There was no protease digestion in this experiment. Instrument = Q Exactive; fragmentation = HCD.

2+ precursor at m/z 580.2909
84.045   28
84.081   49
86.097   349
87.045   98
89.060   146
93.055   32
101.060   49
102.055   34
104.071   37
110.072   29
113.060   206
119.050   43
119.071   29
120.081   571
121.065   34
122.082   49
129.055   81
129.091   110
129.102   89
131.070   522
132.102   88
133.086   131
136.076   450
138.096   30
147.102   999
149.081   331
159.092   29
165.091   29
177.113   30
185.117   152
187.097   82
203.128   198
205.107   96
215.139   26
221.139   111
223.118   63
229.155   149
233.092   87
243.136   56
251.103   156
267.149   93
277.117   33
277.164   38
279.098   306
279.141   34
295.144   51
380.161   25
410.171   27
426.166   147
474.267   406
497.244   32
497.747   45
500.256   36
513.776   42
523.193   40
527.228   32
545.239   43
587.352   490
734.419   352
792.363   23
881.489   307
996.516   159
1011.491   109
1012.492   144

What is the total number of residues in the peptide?
The peptide has 9 residues.

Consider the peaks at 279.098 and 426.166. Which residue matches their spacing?
The peaks are 147.068 apart, matching phenylalanine (F) with residue mass 147.068.

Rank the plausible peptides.
#1 YDFFIGREL, fairly high
#2 YDFFLGREL, very low

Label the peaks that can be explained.
imm(E-H2O)	84.045
imm(L/I)	86.097
imm(E)	102.055
imm(F)	120.081
y1	132.102
imm(Y)	136.076
y2-H2O	243.136
a2	251.103
int(FF-CO)	267.149
b2	279.098
int(FF)	295.144
int(DFF)	410.171
b3	426.166
y4	474.267
y5	587.352
y6	734.419
y7	881.489
y8	996.516

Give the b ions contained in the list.
b2 and b3.